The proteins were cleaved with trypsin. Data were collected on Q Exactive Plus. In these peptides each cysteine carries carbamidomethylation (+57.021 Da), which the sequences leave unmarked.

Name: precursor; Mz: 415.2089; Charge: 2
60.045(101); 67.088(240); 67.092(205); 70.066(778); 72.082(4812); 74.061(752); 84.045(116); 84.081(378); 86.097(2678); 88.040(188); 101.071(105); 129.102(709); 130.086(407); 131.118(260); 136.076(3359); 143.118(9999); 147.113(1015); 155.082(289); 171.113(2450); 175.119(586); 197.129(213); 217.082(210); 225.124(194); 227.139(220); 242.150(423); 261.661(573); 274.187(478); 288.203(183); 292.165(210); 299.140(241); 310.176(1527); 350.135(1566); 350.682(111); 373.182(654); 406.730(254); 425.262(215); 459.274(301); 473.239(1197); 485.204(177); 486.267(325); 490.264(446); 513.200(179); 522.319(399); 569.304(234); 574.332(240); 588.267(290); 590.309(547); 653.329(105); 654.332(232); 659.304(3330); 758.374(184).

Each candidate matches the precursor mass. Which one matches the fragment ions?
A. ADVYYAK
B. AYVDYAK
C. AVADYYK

The answer is C.

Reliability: 99%
Marked peaks: immonium V at 72.082, immonium K-NH3 at 84.081, immonium D at 88.040, y1-H2O at 129.102, y1-NH3 at 130.086, immonium Y at 136.076, a2 at 143.118, y1 at 147.113, b2 at 171.113, b3 at 242.150, y2-H2O at 292.165, y2 at 310.176, int(ADY) at 350.135, y3 at 473.239, int(ADYY) at 513.200, y4 at 588.267, y5 at 659.304, y6 at 758.374